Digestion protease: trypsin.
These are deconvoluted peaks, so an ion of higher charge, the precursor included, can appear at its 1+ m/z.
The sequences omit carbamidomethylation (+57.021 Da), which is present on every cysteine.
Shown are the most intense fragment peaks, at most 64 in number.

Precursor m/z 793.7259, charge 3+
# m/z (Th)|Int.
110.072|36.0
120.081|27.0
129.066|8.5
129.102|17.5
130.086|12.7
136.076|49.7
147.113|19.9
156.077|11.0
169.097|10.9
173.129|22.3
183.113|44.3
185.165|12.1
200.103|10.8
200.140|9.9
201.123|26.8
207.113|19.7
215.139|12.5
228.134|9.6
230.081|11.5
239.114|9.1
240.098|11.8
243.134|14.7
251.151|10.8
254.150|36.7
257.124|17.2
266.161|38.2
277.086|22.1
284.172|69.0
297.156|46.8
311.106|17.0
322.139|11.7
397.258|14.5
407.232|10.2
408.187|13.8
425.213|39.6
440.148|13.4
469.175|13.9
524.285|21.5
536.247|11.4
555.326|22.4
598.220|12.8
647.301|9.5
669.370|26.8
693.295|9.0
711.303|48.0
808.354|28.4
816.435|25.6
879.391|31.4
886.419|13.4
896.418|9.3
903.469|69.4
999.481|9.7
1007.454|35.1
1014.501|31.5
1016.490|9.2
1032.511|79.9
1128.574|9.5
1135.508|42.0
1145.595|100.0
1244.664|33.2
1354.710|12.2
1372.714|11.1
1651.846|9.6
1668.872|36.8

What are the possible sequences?
1. ISAYM[Oxidation]EPAQQVIESFNGTIHK (prob. 99%)

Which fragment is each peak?
- immonium H, 110.07
- immonium F, 120.08
- y1-H2O, 129.10
- y1-NH3, 130.09
- immonium Y, 136.08
- y1, 147.11
- internal PA, 169.10
- a2, 173.13
- b2-H2O, 183.11
- internal AQ, 200.10
- internal QV-CO, 200.14
- b2, 201.12
- internal TI, 215.14
- internal QV, 228.13
- internal IE, 243.13
- internal IH, 251.15
- b3-H2O, 254.15
- internal QQ, 257.12
- y2-H2O, 266.16
- internal M[Oxidation]E, 277.09
- y2, 284.17
- internal PAQ, 297.16
- internal YM[Oxidation], 311.11
- internal SAY, 322.14
- y3, 397.26
- internal PAQQ, 425.21
- internal YM[Oxidation]E, 440.15
- internal SAYM[Oxidation], 469.18
- internal PAQQV, 524.29
- y5, 555.33
- b6-CH4SO, 647.30
- y6, 669.37
- b6-H2O, 693.30
- b6, 711.30
- b7, 808.35
- y7, 816.44
- b8, 879.39
- y8, 903.47
- b9, 1007.45
- y9-H2O, 1014.50
- y9, 1032.51
- y10-NH3, 1128.57
- b10, 1135.51
- y10, 1145.60
- y11, 1244.66
- y12-H2O, 1354.71
- y12, 1372.71
- y15-NH3, 1651.85
- y15, 1668.87

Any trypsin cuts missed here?
No missed cleavages.